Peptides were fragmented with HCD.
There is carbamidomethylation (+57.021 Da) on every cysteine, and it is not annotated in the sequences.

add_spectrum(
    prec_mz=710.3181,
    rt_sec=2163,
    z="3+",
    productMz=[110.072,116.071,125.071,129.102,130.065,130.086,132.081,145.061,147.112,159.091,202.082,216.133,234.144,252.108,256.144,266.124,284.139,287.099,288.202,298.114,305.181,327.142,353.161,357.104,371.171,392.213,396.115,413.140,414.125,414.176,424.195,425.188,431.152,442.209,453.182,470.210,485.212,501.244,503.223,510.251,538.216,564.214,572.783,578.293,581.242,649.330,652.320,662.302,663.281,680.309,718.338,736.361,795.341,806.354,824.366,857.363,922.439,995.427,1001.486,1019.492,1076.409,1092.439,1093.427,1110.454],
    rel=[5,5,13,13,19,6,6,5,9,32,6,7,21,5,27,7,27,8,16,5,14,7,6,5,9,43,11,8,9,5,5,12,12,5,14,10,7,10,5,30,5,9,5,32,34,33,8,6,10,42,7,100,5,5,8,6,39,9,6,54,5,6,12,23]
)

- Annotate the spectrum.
  147.112 = y1; 234.144 = y2; 305.181 = y3; 392.213 = y4; 578.293 = y5; 649.330 = y6; 736.361 = y7; 922.439 = y8; 1019.492 = y9; 510.251 = y9^2+; 202.082 = b2; 453.182 = b4; 581.242 = b5; 680.309 = b6; 824.366 = b8; 995.427 = b10; 1110.454 = b11; 129.102 = y1-H2O; 130.086 = y1-NH3; 216.133 = y2-H2O; 1001.486 = y9-H2O; 501.244 = y9-H2O^2+; 298.114 = b3-H2O; 564.214 = b5-NH3; 662.302 = b6-H2O; 663.281 = b6-NH3; 806.354 = b8-H2O; 1092.439 = b11-H2O; 1093.427 = b11-NH3; 425.188 = a4; 652.320 = a6; 145.061 = internal GS; 252.108 = internal NH; 256.144 = internal PW-CO; 266.124 = internal HQ; 284.139 = internal PW; 287.099 = internal GND; 353.161 = internal PWS-H2O; 371.171 = internal PWS; 442.209 = internal PWSA; 110.072 = immonium H; 159.091 = immonium W

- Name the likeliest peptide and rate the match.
  SNNHQVGSGNDPWSAWSASK
Match confidence: almost certain, 99%

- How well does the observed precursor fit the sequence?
  The m/z should be 710.3192 in theory, so the error is -1.6 ppm.